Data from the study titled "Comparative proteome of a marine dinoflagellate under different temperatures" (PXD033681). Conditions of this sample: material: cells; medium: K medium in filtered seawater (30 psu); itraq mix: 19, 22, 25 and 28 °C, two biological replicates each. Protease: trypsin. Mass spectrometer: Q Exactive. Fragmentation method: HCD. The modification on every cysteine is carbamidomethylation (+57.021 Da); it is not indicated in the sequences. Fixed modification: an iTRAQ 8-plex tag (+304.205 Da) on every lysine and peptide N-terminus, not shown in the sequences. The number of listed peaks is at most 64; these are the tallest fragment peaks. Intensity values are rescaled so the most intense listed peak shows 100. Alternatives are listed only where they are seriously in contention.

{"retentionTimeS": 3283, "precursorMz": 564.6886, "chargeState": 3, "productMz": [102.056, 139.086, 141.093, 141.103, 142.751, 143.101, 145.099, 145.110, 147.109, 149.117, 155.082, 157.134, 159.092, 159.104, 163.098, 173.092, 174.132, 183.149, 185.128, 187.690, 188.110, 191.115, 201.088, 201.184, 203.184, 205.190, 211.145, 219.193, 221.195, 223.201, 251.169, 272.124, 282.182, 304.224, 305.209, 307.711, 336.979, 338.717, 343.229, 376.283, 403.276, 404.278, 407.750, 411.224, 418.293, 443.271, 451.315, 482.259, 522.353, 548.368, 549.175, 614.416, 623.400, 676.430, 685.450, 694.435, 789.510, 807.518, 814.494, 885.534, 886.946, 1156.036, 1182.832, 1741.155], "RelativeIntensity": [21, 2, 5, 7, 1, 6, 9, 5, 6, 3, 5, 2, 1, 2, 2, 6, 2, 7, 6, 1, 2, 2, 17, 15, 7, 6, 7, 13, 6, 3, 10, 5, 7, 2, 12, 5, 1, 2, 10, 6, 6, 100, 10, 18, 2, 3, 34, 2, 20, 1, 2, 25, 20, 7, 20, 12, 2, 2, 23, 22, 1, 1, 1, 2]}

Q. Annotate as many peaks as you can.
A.
- y_1, 451.315
- y_2, 522.353
- y_3, 623.400
- y_4, 694.435
- y_5, 807.518
- b_1, 404.278
- b_3, 614.416
- b_4, 685.450
- b_5, 814.494
- b_6, 885.534
- y_4-H2O, 676.430
- y_4-H2O++, 338.717
- y_5-H2O, 789.510
- a_1, 376.283
- internal AT-H2O, 155.082
- internal LA-CO, 157.134
- internal AT, 173.092
- internal PL-CO, 183.149
- internal LA, 185.128
- internal AE, 201.088
- internal PL, 211.145
- internal AEA, 272.124
- internal PLA, 282.182
- internal PLAE, 411.224
- internal PLAEA, 482.259
- imm. E, 102.056
- tag ion, 305.209

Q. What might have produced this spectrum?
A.
- VPLAEALATAK | 0.99

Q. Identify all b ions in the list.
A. b1, b3, b4, b5 and b6.

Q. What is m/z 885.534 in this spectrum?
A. Ion: b_6. m/z: 885.534. Corresponds to the first 6 residues (VPLAEA), charge 1+.